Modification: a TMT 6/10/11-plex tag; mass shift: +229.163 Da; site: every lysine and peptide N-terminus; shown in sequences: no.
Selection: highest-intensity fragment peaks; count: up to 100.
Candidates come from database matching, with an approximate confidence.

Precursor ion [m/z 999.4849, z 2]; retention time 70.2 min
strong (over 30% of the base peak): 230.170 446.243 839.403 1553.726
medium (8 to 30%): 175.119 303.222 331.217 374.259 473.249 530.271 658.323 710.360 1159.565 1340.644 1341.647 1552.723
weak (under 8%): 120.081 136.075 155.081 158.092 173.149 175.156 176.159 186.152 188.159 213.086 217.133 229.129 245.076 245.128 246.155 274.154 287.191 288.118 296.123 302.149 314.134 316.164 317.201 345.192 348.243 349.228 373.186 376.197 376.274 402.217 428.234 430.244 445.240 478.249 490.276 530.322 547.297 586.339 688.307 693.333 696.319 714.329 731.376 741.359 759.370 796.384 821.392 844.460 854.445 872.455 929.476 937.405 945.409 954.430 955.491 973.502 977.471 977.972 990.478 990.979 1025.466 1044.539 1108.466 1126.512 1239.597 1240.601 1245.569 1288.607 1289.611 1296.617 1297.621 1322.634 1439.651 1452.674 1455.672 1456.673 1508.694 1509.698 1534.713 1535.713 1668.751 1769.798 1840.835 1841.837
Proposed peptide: TDPDTLTADEYGPFAR
Certainty: secure, 99%
Chemical formula: C85[13C]4H133N20[15N]O31; Theoretical neutral mass: 1996.9581 Da; Intensity explained: 86%; Cleavages seen: 14 of 15; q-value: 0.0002
Identified fragments:
120.08,imm F
136.08,imm Y
155.08,int GP
158.09,y1-NH3
175.12,y1
213.09,int DP
217.13,int PF-CO
229.13,y2-NH3
230.17,whole tag
245.08,int DE
245.13,int PF
246.16,y2
288.12,int TAD
296.12,int PDT-H2O
302.15,int GPF
303.22,a1
314.13,int PDT
316.16,int PFA
331.22,b1
373.19,int GPFA
376.20,y3-NH3
428.23,b2-H2O
446.24,b2
473.25,y4-NH3
490.28,y4
530.27,y5-NH3
547.30,y5
658.32,b4
693.33,y6-NH3
710.36,y6
731.38,a5
741.36,b5-H2O
759.37,b5
821.39,y7-H2O
839.40,y7
844.46,a6
854.45,b6-H2O
872.46,b6
937.41,y8-NH3
954.43,y8
955.49,b7-H2O
973.50,b7
990.48,precursor-H2O++
990.98,precursor-NH3++
1025.47,y9
1044.54,b8
1126.51,y10
1159.57,b9
1239.60,y11
1240.60,y11 isotope
1288.61,b10
1289.61,b10 isotope
1322.63,y12-H2O
1340.64,y12
1341.65,y12 isotope
1455.67,y13
1456.67,y13 isotope
1508.69,b12
1509.70,b12 isotope
1534.71,y14-H2O
1535.71,y14-H2O isotope
1552.72,y14
1553.73,y14 isotope

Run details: Material from Drosophila melanogaster was analysed. Experimental condition: run type: fraction series; strain: w1118; material: thorax (skeletal muscle), male; mixed conditions: age 1 week and 8 weeks; fraction: 2. Protein cleavage by trypsin. Tandem mass spectra were obtained on Orbitrap Fusion by means of HCD fragmentation.